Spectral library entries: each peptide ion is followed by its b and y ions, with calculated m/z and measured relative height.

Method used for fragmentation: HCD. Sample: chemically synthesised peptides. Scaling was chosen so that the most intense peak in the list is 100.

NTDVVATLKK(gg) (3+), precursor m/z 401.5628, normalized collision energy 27
216.098 / 43 "b2+";
261.156 / 27 "y1+";
302.195 / 5 "y4++";
331.125 / 16 "b3+";
337.713 / 7 "y5++";
387.248 / 7 "y6++";
389.251 / 33 "y2+";
430.193 / 16 "b4+";
436.782 / 2 "y7++";
502.335 / 25 "y3+";
529.262 / 4 "b5+";
544.819 / 8 "y9++";
603.382 / 61 "y4+";
674.420 / 100 "y5+";
773.488 / 42 "y6+";
872.556 / 3 "y7+"

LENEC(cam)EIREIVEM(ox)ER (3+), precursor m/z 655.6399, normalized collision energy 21
243.134 / 28 "b2+";
357.177 / 3 "b3+";
486.219 / 3 "b4+";
522.743 / 3 "b8++";
539.271 / 8 "y8++";
580.240 / 7 "y4+";
587.264 / 9 "b9++";
595.814 / 7 "y9++";
643.806 / 9 "b10++";
660.335 / 4 "y10++";
679.308 / 16 "y5+";
693.340 / 5 "b11++";
740.350 / 16 "y11++";
792.392 / 2 "y6+";
804.871 / 11 "y12++";
861.893 / 100 "y13++";
921.435 / 2 "y7+";
926.414 / 17 "y14++"

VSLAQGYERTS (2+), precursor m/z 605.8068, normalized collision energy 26
187.108 / 17 "b2+";
207.098 / 3 "y2+";
300.192 / 19 "b3+";
363.199 / 8 "y3+";
371.229 / 20 "b4+";
420.696 / 10 "y7++";
456.215 / 7 "y8++";
492.241 / 13 "y4+";
499.287 / 9 "b5+";
502.762 / 4 "b9++";
512.757 / 16 "y9++";
553.285 / 7 "b10++";
556.273 / 7 "y10++";
655.305 / 12 "y5+";
712.326 / 100 "y6+";
840.385 / 86 "y7+";
911.422 / 74 "y8+";
1004.516 / 3 "b9+";
1024.506 / 23 "y9+";
1111.538 / 18 "y10+"

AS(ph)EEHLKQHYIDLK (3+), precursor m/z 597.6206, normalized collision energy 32
147.113 / 36 "y1+";
260.197 / 100 "y2+";
375.224 / 6 "y3+";
394.719 / 4 "y6++";
488.308 / 5 "y4+";
522.795 / 4 "y8++";
579.338 / 6 "y9++";
647.867 / 8 "y10++";
651.371 / 15 "y5+";
712.388 / 4 "y11++";
788.430 / 9 "y6+";
916.489 / 6 "y7+";
1044.584 / 4 "y8+";
1157.668 / 4 "y9+"